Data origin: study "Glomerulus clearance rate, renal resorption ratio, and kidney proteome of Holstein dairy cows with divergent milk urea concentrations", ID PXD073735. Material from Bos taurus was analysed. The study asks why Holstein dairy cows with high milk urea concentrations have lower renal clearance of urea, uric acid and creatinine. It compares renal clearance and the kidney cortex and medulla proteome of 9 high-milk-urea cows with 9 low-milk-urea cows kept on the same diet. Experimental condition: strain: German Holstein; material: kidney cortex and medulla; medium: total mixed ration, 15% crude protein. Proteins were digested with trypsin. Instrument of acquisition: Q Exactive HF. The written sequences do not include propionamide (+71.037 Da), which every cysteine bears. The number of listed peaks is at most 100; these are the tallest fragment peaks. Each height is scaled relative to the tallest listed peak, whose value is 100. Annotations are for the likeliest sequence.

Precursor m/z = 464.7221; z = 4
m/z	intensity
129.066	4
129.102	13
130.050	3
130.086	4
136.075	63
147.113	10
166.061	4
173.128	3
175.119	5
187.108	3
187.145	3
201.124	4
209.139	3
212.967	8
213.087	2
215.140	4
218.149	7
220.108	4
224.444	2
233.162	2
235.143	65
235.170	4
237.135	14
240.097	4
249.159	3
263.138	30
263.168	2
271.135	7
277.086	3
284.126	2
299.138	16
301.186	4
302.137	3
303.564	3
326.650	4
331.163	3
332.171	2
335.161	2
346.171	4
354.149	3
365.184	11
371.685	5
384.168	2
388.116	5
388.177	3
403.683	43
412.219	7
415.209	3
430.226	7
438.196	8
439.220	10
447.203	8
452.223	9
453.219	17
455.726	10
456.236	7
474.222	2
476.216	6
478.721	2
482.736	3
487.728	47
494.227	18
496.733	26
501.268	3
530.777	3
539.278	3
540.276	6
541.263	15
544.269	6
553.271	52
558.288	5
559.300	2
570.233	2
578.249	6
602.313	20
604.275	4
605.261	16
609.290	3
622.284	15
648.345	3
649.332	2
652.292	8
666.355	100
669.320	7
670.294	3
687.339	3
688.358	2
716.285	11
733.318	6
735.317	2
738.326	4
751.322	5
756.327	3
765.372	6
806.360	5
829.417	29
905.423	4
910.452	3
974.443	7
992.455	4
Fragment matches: 147.113 = y1 +K | 218.149 = y2 +A | 365.184 = y3 +M[Oxidation] | 494.227 = y4 +E | 622.284 = y5 +Q | 751.322 = y6 +E | 237.135 = b2 +VH | 384.168 = b3 +M[Oxidation] | 578.249 = b5 +GH | 346.171 = b6^2 +L | 806.360 = b7 +D | 403.683 = b7^2 | 905.423 = b8 +V | 453.219 = b8^2 | 992.455 = b9 +S | 496.733 = b9^2 | 553.271 = b10^2 +L | 129.102 = y1-H2O | 130.086 = y1-NH3 | 201.124 = y2-NH3 | 301.186 = y3-CH4SO | 430.226 = y4-CH4SO | 476.216 = y4-H2O | 558.288 = y5-CH4SO | 604.275 = y5-H2O | 605.261 = y5-NH3 | 733.318 = y6-H2O | 974.443 = b9-H2O | 487.728 = b9-H2O^2 | 544.269 = b10-H2O^2 | 209.139 = a2 | 284.126 = int(DVS-H2O) | 302.137 = int(DVS)
Match: VHM[Oxidation]GHLDVSLEQEM[Oxidation]AK (almost certain, 99%)
Modified residues: oxidation on M3 and oxidation on M14
Chemical formula: C77H126N22O27S2
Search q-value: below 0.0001
Neutral mass: 1854.859 Da